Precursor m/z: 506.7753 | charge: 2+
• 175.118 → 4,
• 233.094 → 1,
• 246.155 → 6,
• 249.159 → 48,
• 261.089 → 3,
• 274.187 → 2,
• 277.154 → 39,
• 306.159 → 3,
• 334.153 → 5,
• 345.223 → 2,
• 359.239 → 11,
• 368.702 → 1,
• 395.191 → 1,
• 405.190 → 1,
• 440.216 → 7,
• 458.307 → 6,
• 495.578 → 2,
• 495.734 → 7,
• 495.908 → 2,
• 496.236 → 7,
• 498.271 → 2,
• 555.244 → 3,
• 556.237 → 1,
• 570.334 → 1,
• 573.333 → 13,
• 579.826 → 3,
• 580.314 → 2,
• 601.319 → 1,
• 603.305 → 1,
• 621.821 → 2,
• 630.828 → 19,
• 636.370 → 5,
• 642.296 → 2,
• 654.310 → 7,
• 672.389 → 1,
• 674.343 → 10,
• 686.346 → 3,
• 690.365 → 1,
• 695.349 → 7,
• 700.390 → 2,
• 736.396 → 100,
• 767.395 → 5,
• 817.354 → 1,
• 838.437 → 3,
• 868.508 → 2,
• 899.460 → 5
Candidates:
1. IYYDVIAR - 99%
Bond coverage: 7 of 7
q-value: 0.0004
Stretches of unproven order: none
What each peak is:
ion	m/z
y1	175.118
y2	246.155
y3	359.239
y4	458.307
y5	573.333
y6	736.396
y6(2+)	368.702
y7	899.460
b2	277.154
b3	440.216
b4	555.244
b5	654.310
b6	767.395
b7	838.437
a2	249.159

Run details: Protease for the digest: trypsin. Instrument: LTQ Orbitrap Velos; fragmentation: CID.